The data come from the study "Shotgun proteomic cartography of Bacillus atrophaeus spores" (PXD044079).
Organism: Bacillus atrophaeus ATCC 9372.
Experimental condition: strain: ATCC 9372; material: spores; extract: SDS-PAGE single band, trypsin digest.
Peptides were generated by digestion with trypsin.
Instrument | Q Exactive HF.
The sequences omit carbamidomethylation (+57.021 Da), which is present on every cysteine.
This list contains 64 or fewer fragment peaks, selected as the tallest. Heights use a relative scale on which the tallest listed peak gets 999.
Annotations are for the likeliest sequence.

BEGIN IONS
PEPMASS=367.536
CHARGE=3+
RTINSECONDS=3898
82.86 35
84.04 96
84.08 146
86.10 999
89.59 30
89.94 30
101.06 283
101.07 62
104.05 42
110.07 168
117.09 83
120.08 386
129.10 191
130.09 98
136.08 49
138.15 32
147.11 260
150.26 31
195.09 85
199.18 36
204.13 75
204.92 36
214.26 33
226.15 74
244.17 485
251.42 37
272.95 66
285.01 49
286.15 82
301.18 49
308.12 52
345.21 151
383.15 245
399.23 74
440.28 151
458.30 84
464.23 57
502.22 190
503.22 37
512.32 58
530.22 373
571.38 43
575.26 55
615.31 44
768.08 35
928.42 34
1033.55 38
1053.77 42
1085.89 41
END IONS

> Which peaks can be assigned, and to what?
immonium K-17 at 84.08, immonium L/I at 86.10, immonium M at 104.05, immonium H at 110.07, immonium F at 120.08, y1-18 at 129.10, y1-17 at 130.09, y1 at 147.11, b2 at 195.09, y2-18 at 226.15, y2 at 244.17, b3-18 at 308.12, y3 at 345.21, b4 at 383.15, y4-18 at 440.28, y4 at 458.30, a5 at 502.22, b5 at 530.22, y5 at 571.38

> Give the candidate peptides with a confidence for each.
HGMGFILTPK [0.99]

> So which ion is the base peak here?
The ion observed at m/z 86.10 is immonium L/I. It represents the immonium ion of leucine or isoleucine.